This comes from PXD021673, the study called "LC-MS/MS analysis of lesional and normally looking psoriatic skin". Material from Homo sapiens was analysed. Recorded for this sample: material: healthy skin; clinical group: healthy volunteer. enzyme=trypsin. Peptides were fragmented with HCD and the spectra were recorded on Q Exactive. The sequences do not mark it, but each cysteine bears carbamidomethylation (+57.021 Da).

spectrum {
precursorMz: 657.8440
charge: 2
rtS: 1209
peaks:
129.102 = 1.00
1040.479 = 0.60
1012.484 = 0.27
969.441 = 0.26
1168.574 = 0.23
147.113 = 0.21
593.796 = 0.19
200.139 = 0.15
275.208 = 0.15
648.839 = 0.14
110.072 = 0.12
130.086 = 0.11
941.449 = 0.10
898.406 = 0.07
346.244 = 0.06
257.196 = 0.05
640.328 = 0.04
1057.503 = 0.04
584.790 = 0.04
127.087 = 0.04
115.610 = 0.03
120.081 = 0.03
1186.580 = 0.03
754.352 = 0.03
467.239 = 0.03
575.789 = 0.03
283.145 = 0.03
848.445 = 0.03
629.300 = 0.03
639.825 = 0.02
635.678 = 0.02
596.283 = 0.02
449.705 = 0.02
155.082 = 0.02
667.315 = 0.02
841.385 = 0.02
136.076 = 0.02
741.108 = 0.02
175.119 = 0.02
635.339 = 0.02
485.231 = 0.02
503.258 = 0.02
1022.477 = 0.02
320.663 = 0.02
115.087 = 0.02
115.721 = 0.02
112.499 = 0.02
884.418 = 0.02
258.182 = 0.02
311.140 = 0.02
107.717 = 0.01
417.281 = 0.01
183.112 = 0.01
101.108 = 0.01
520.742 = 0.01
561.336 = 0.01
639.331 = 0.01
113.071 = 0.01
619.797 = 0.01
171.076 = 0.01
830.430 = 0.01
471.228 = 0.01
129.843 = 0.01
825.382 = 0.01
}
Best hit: FYREASSGAAKK
Certainty: 0.99
Molecular formula: C58H91N17O18; Calculated mass: 1313.6728 Da; Mass error: +0.5 ppm; Share of listed intensity explained: 81%; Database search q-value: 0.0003; Protein's organism: Homo sapiens
Interpreted peaks:
- y1-H2O, 129.10
- b10, 1040.48
- a10, 1012.48
- b9, 969.44
- b11, 1168.57
- y1, 147.11
- int AK, 200.14
- y2, 275.21
- parent-H2O 2+, 648.84
- y1-NH3, 130.09
- a9, 941.45
- b8, 898.41
- y3, 346.24
- y2-H2O, 257.20
- b11 2+, 584.79
- imm. F, 120.08
- b6, 754.35
- b3, 467.24
- b11-H2O 2+, 575.79
- a2, 283.15
- y9, 848.45
- b4, 596.28
- b8 2+, 449.71
- b5, 667.32
- b7, 841.39
- imm. Y, 136.08
- b10-H2O, 1022.48
- y2-NH3, 258.18
- b2, 311.14
- y4, 417.28
- imm. K, 101.11
- b10 2+, 520.74
- y6, 561.34
- y9-H2O, 830.43